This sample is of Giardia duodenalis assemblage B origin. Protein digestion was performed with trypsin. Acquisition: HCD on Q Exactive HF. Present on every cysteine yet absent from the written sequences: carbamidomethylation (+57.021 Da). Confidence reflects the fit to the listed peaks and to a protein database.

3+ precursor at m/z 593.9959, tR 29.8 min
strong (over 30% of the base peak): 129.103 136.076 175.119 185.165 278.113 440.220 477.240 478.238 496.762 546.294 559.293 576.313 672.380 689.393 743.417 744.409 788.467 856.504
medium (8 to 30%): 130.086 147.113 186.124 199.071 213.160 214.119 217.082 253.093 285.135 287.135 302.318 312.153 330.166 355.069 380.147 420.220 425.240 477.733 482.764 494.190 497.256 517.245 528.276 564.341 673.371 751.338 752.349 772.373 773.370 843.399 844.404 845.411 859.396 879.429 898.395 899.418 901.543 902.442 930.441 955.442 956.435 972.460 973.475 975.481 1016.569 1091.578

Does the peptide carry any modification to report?
No modifications to list.

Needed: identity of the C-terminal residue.
It is arginine (R).

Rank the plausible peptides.
LGKNDVHDIVLVGGSTR
Confidence: 0.99
Runners-up: none

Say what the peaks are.
175.119 is y1, 420.220 is y4, 477.240 is y5, 576.313 is y6, 689.393 is y7, 788.467 is y8, 901.543 is y9, 1016.569 is y10, 528.276 is b5, 879.429 is b8, 440.220 is b8^2+, 496.762 is b9^2+, 1091.578 is b10, 546.294 is b10^2+, 975.481 is b9-17, 185.165 is IV-28 internal, 186.124 is GK internal, 213.160 is IV internal, 214.119 is VGG internal, 253.093 is HD internal

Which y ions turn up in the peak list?
y1, y4, y5, y6, y7, y8, y9 and y10.

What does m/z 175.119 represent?
At m/z 175.119: y1, corresponding to the last residue (R), charge 1+.

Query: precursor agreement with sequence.
m/z calculated: 593.9952. Resulting error: +1.1 ppm.

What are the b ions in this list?
b5, b8, b9 and b10.